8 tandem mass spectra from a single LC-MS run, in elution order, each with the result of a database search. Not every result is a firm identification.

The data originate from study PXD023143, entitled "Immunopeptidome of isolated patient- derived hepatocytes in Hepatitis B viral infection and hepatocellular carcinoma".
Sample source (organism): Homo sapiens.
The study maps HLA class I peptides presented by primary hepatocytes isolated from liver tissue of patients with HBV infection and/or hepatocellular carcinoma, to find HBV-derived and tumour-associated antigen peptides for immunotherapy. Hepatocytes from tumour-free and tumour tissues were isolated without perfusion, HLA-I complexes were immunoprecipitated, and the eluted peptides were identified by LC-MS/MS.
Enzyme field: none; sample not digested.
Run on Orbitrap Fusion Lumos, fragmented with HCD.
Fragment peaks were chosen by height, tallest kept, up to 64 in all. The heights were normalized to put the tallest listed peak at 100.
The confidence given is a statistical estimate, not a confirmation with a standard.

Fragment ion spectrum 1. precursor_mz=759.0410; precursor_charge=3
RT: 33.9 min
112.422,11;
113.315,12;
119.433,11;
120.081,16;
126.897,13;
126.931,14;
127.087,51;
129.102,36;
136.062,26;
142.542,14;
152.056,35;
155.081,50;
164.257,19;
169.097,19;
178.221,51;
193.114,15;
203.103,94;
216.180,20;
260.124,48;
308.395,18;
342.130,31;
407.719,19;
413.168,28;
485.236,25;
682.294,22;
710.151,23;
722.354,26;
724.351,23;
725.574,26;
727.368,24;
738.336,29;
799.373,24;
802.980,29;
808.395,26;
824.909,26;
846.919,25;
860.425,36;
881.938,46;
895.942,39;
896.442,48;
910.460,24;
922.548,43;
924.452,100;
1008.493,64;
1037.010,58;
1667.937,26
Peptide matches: unassigned

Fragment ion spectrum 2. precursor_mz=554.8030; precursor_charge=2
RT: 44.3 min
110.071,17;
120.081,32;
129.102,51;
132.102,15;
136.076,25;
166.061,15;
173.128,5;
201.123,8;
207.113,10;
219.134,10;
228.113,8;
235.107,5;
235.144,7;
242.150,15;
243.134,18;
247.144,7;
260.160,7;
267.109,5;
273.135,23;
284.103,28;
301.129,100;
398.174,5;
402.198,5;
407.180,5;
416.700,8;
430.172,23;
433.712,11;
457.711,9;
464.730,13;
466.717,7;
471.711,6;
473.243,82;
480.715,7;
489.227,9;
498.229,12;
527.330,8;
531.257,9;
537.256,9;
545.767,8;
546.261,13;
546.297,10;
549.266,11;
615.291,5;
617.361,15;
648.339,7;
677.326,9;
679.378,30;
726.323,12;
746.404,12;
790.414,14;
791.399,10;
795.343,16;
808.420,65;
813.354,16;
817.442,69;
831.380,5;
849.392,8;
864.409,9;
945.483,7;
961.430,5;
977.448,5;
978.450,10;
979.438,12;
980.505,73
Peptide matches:
1. KYAELRDTI (prob. 0.98)
Molecular formula: C49H81N13O16 | Calculated mass: 1107.5924 Da | Mass error: -0.9 ppm | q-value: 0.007
Marked peaks: 132.102 [y1] | 617.361 [y5] | 746.404 [y6] | 817.442 [y7] | 980.505 [y8] | 136.076 [immonium Y]
Probable second peptide in the scan: YHEGKSFQL (2+), giving 260.160 [y2] | 301.129 [b2] | 430.172 [b3] | 615.291 [b5] | 679.378 [y6] | 808.420 [y7] | 849.392 [b7] | 945.483 [y8] | 977.448 [b8]

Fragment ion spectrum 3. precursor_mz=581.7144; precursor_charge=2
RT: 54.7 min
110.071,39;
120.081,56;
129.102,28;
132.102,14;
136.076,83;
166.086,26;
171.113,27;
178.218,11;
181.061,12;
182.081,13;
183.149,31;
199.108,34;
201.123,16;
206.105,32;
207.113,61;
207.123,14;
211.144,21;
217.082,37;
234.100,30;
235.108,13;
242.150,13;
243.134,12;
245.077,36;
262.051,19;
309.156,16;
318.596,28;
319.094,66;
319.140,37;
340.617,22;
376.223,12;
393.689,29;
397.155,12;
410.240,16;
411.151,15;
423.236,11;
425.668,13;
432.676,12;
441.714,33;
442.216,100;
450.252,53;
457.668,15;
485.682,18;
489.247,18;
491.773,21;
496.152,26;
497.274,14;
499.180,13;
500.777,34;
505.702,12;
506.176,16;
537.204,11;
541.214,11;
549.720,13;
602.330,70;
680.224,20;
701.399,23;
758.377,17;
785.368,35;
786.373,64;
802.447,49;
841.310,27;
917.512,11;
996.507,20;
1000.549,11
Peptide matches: no confident match

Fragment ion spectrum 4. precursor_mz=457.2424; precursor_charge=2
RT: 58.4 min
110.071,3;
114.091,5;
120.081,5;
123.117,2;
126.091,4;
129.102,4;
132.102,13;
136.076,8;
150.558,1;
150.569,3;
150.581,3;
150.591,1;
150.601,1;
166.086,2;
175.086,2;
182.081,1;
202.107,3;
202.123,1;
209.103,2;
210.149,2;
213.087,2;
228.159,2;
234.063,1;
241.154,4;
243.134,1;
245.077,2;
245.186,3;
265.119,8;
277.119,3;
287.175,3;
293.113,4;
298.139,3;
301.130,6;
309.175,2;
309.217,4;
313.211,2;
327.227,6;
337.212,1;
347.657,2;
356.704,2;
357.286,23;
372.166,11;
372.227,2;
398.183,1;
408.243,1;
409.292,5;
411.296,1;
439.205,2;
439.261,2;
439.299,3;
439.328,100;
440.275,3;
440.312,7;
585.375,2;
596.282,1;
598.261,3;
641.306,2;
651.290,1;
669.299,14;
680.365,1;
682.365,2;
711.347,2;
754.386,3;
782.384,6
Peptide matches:
1. YHAPEALL (prob. 0.90)
Molecular formula: C43H64N10O12 | Calculated mass: 912.4705 Da | Mass error: -0.3 ppm | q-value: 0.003
Marked peaks: 132.102 [y1] | 245.186 [y2] | 301.130 [b2] | 372.166 [b3] | 598.261 [b5] | 669.299 [b6] | 782.384 [b7] | 114.091 [y1-H2O] | 651.290 [b6-H2O] | 641.306 [a6] | 754.386 [a7] | 298.139 [APE internal] | 110.071 [immonium H] | 136.076 [immonium Y]

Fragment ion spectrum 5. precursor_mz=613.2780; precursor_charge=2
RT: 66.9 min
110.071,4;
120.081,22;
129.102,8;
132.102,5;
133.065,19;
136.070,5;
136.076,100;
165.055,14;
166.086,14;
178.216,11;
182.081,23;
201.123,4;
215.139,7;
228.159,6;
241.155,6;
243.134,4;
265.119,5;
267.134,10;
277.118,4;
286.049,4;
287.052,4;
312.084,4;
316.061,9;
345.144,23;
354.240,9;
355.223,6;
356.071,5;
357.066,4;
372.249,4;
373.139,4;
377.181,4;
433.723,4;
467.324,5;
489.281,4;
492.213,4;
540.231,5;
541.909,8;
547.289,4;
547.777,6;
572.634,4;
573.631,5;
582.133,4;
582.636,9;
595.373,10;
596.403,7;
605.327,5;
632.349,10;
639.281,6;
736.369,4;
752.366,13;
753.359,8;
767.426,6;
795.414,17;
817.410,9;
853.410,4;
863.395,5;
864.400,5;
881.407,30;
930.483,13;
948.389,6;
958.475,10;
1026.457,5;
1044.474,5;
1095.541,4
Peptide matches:
1. M(ox)EKSFLEYY (prob. 0.90)
Molecular formula: C57H80N10O18S | Calculated mass: 1224.5373 Da | Mass error: +3.4 ppm | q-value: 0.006
Marked peaks: 182.081 [y1] | 345.144 [y2] | 492.213 [b4] | 639.281 [b5] | 752.366 [b6] | 881.407 [b7] | 1044.474 [b8] | 817.410 [b7-CH4SO] | 863.395 [b7-H2O] | 1026.457 [b8-H2O] | 853.410 [a7] | 215.139 [LE-CO internal] | 243.134 [LE internal] | 120.081 [immonium F] | 136.076 [immonium Y] | 864.400 [b7-H2O M+1]

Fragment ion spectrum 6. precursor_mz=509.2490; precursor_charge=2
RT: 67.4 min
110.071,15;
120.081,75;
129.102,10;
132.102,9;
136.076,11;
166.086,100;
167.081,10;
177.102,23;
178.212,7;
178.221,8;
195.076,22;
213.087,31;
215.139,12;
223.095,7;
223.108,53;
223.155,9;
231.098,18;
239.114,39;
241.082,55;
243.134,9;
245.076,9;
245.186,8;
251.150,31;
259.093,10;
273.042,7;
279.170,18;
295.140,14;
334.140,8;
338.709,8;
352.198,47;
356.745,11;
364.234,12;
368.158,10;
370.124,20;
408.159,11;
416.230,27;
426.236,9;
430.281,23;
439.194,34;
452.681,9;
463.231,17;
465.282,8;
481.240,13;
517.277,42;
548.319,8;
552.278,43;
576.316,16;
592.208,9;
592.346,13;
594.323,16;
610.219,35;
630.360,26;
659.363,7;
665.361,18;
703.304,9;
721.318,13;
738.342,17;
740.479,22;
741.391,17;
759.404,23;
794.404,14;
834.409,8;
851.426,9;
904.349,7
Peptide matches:
1. EEELTHIF (prob. 0.99)
Molecular formula: C46H68N10O16 | Calculated mass: 1016.4815 Da | Mass error: +1.9 ppm | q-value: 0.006
Marked peaks: 166.086 [y1] | 279.170 [y2] | 416.230 [y3] | 517.277 [y4] | 630.360 [y5] | 759.404 [y6] | 259.093 [b2] | 741.391 [y6-H2O] | 241.082 [b2-H2O] | 370.124 [b3-H2O] | 721.318 [b6-H2O] | 231.098 [a2] | 352.198 [LTH internal] | 465.282 [LTHI internal] | 481.240 [ELTH internal] | 110.071 [immonium H] | 120.081 [immonium F]

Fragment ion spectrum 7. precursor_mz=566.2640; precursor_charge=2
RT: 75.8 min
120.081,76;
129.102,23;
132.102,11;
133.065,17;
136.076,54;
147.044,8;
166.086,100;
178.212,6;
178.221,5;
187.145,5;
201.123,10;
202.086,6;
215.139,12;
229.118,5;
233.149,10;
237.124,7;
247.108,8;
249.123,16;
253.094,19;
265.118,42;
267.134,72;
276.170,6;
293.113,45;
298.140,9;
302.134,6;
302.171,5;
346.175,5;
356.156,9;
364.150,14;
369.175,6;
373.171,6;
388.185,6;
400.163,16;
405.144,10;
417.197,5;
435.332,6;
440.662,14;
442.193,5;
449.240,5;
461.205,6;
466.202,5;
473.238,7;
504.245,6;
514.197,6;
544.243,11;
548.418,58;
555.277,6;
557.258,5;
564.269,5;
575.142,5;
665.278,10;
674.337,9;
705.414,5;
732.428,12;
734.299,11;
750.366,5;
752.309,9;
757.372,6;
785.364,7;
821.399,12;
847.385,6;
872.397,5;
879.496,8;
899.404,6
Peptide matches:
1. YEASVDSLTF (prob. 0.95)
Molecular formula: C51H74N10O19 | Calculated mass: 1130.5132 Da | Mass error: +0.2 ppm | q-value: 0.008
Marked peaks: 166.086 [y1] | 267.134 [y2] | 293.113 [b2] | 364.150 [b3] | 665.278 [b6] | 752.309 [b7] | 249.123 [y2-H2O] | 449.240 [y4-H2O] | 564.269 [y5-H2O] | 750.366 [y7-H2O] | 821.399 [y8-H2O] | 734.299 [b7-H2O] | 847.385 [b8-H2O] | 265.118 [a2] | 557.258 [parent-H2O++] | 187.145 [LT-CO internal] | 201.123 [SL internal] | 215.139 [LT internal] | 302.134 [SVD internal] | 302.171 [SLT internal] | 373.171 [ASVD internal] | 417.197 [DSLT internal] | 120.081 [immonium F] | 136.076 [immonium Y]

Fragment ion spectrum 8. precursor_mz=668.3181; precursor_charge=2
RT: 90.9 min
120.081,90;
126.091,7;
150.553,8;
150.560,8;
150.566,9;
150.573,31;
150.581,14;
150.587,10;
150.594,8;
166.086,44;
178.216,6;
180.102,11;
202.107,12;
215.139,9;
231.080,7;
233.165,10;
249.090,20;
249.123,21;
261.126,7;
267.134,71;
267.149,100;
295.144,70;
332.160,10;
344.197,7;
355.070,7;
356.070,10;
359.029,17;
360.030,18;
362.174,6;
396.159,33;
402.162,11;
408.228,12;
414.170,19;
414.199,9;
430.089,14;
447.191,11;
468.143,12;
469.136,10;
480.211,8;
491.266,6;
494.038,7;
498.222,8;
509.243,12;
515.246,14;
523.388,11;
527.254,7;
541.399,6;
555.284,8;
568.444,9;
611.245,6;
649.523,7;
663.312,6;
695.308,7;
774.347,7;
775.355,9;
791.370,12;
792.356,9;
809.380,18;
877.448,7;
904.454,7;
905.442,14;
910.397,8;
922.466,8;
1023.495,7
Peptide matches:
1. FFLTNGEIM(ox)TF (prob. 0.99)
Molecular formula: C63H90N12O18S | Calculated mass: 1334.6217 Da | Mass error: -0.0 ppm | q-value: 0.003
Marked peaks: 166.086 [y1] | 267.134 [y2] | 414.170 [y3] | 527.254 [y4] | 295.144 [b2] | 408.228 [b3] | 809.380 [b7] | 922.466 [b8] | 249.123 [y2-H2O] | 396.159 [y3-H2O] | 509.243 [y4-H2O] | 695.308 [y6-H2O] | 910.397 [y8-H2O] | 491.266 [b4-H2O] | 663.312 [b6-NH3] | 791.370 [b7-H2O] | 792.356 [b7-NH3] | 904.454 [b8-H2O] | 905.442 [b8-NH3] | 267.149 [a2] | 215.139 [LT internal] | 231.080 [M(ox)T-H2O internal] | 249.090 [M(ox)T internal] | 261.126 [IM(ox) internal] | 362.174 [IM(ox)T internal] | 402.162 [TNGE internal] | 414.199 [NGEI internal] | 447.191 [GEIM(ox) internal] | 120.081 [immonium F]